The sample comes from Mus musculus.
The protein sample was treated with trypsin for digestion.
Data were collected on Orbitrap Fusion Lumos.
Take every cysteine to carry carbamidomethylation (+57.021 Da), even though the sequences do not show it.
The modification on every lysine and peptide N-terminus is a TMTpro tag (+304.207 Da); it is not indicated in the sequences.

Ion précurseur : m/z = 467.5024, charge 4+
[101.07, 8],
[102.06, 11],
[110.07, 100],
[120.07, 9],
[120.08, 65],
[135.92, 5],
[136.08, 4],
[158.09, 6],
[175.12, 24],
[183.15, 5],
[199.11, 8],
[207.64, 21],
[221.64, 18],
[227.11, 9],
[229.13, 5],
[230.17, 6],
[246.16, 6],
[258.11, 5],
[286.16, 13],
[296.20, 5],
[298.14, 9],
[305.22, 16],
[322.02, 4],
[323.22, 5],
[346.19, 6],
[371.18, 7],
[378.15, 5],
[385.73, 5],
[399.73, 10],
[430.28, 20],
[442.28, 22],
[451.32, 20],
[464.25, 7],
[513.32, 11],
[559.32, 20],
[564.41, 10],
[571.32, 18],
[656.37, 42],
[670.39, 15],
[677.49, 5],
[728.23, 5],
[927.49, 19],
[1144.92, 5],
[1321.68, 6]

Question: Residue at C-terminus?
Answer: Arginine (R)

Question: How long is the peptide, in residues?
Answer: The peptide is 13 residues long.

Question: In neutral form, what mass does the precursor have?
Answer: Computed: 1865.980 Da. Method: (m/z − 1.00728) × 4.

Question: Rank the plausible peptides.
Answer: HEVQEHFPEALAR
Reliability: 99%

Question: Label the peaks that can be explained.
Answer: 101.07 immonium Q, 102.06 immonium E, 110.07 immonium H, 120.08 immonium F, 158.09 y1-17, 175.12 y1, 199.11 internal PE-28, 221.64 b1^2, 227.11 internal PE, 229.13 y2-17, 246.16 y2, 258.11 internal QE, 286.16 b2^2, 298.14 internal PEA, 305.22 intact tag, 399.73 b4^2, 430.28 y4, 442.28 b1, 464.25 b5^2, 559.32 y5, 571.32 b2, 656.37 y6, 670.39 b3, 927.49 b5

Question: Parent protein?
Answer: Phosphatidylinositol 4,5-bisphosphate 3-kinase catalytic subunit delta isoform (Pik3cd, O35904), residues 535 to 547; it is shared, with other genes numbering 1.

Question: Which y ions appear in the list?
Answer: y1, y2, y4, y5 and y6.

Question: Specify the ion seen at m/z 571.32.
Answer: The annotation at m/z 571.32 is b2, which stands for the first 2 residues (HE), charge 1+.